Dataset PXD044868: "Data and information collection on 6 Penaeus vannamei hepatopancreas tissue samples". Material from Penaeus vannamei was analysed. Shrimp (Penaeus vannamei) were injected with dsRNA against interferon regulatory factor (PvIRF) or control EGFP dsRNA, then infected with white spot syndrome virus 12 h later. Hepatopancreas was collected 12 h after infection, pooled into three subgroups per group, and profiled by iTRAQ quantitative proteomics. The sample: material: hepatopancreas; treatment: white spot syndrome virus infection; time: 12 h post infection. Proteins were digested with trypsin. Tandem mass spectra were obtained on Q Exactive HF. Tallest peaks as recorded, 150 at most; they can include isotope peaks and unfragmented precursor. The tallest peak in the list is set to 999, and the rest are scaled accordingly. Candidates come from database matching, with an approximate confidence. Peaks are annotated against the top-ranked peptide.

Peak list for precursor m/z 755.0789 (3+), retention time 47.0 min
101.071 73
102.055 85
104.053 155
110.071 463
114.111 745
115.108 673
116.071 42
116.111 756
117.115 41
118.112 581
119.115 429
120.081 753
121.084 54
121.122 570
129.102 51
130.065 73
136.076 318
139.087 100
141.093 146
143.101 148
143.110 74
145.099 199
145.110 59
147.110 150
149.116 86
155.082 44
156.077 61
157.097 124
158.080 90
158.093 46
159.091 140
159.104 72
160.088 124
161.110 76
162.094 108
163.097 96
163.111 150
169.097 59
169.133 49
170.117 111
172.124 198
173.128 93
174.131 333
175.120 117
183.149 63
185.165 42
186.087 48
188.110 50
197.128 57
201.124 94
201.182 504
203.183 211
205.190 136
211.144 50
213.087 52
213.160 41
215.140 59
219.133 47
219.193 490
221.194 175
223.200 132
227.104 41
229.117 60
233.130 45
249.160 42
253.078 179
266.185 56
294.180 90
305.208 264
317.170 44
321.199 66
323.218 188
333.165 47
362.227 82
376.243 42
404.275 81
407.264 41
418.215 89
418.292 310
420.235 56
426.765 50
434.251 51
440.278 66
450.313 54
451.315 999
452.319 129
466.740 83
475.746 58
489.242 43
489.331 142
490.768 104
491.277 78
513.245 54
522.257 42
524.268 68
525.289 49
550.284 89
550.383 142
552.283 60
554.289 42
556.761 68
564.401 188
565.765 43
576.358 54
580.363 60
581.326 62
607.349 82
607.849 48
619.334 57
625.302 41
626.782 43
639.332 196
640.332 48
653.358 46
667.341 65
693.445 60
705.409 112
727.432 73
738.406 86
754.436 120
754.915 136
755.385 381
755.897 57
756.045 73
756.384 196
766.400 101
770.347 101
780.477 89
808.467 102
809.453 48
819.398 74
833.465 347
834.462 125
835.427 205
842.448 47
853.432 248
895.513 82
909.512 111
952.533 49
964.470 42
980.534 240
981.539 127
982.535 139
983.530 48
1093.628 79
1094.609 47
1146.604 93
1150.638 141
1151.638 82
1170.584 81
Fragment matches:
| m/z | ion |
|---|---|
| 451.315 | y1 +K(+304.21) |
| 564.401 | y2 +I |
| 693.445 | y3 +E |
| 808.467 | y4 +D |
| 895.513 | y5 +S |
| 982.535 | y6 +S |
| 1170.584 | y8 +GM |
| 418.292 | b1 +(+304.21)-I |
| 489.331 | b2 +A |
| 576.358 | b3 +S |
| 705.409 | b4 +E |
| 833.465 | b5 +Q |
| 980.534 | b6 +F |
| 1093.628 | b7 +L |
| 1150.638 | b8 +G |
| 835.427 | y12-H2O^2 |
| 952.533 | a6 |
| 101.071 | imm. Q |
| 102.055 | imm. E |
| 104.053 | imm. M |
| 114.111 | reporter |
| 115.108 | reporter |
| 116.111 | reporter |
| 117.115 | reporter |
| 118.112 | reporter |
| 119.115 | reporter |
| 121.122 | reporter |
| 452.319 | y1 M+1 |
| 834.462 | b5 M+1 |
| 981.539 | b6 M+1 |
| 983.530 | y6 M+1 |
| 1151.638 | b8 M+1 |
Putative peptide: (+304.21)-IASEQFLGMSSDEIK(+304.21), probability 0.99
Elemental formula: C85[13C]14H163N23[15N]2O32S; Precursor mass error: +5.4 ppm; Share of listed intensity explained: 39%; Cleavages seen: 14 of 14; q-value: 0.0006; Organism: Penaeus vannamei; Observed mass: 2262.215 Da